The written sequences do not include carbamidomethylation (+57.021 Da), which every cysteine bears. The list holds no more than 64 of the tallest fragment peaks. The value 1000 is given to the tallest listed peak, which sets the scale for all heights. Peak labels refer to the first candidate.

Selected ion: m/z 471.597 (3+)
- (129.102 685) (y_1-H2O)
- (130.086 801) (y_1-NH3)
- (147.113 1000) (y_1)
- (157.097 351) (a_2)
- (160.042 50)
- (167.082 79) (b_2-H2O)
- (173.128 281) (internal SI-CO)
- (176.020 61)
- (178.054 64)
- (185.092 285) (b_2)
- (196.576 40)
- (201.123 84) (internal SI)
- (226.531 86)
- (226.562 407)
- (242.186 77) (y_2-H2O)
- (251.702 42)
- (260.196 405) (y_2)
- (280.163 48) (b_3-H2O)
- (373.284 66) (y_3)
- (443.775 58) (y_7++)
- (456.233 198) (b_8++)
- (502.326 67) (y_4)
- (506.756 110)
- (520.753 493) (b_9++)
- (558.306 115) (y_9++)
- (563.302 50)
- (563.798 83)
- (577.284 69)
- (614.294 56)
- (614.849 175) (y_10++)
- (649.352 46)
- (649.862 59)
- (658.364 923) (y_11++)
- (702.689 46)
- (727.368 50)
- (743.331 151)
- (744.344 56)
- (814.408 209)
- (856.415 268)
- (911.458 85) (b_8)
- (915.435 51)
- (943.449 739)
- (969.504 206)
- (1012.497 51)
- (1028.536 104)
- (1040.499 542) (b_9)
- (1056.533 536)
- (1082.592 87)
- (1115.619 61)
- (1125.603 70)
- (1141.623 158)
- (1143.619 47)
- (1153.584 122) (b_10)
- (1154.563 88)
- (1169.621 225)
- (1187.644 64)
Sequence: PSINDRLDEILK 99%
Mods: none | Elemental formula: C61H105N17O21 | Monoisotopic mass: 1411.7671 Da | Backbone bonds with an ion: 8 of 11 | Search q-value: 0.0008 | Precursor neutral mass: 1411.769 Da | Residues whose order the peaks leave open: N4-D5, R6-D8

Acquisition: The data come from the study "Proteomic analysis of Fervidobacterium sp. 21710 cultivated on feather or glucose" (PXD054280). The study asks which enzymes the thermophilic anaerobic bacterium Fervidobacterium sp. 21710 uses to degrade chicken feather keratin. Cells were grown with feather or glucose as sole carbon source, and both the cellular proteome and the exoproteome were analysed by label-free shotgun proteomics and compared between feather and glucose cultures. Experimental condition: organism: Fervidobacterium sp; strain: DSM 21710; genome: CP126500. Enzyme used for proteolysis: trypsin. Spectrometer: Orbitrap Exploris 480.